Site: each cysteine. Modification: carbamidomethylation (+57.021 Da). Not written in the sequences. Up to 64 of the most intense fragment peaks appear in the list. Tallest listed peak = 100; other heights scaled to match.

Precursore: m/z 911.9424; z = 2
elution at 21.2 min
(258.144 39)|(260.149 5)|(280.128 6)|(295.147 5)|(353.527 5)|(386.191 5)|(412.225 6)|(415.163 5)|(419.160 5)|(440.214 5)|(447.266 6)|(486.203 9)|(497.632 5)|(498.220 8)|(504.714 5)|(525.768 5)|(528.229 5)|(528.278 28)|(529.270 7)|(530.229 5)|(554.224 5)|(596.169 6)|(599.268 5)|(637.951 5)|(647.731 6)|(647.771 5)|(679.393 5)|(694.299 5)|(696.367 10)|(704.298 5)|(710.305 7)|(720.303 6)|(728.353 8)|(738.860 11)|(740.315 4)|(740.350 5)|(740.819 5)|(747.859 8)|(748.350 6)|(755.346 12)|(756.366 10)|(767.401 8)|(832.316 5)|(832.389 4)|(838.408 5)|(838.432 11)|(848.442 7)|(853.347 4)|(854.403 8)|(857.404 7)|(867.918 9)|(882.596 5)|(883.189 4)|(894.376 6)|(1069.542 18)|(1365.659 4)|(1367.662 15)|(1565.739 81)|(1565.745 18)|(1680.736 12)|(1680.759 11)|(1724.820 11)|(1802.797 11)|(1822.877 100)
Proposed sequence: KAGEAAPAAAETPAEEAPAA (90%)
PTMs: none; Formula: C77H123N21O30; Calculated monoisotopic mass: 1821.8745 Da; Explained intensity: 40%; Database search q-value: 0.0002; Taxon: Caulobacter vibrioides; Neutral mass: 1821.870 Da; Residues whose order the peaks leave open: K1-A6, P7-A8, E11-T12, P13-E15, P18-A20
Peak assignments: 258.144: y3+, 440.214: b5-NH3+, 498.220: int. PAEEA, 525.768: b12-H2O++, 528.278: b6+, 696.367: b8+, 738.860: b16-H2O++, 747.859: b16++, 755.346: y8+, 767.401: b9+, 838.432: b10+, 1365.659: b15+, 1565.745: b17+, 1822.877: prec+

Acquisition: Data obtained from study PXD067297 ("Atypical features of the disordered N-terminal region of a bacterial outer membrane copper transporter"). The sample under study is from Caulobacter vibrioides NA1000. Conditions of this sample: strain: NA1000; medium: PYE. Proteolysis: trypsin. Data were collected on timsTOF Pro.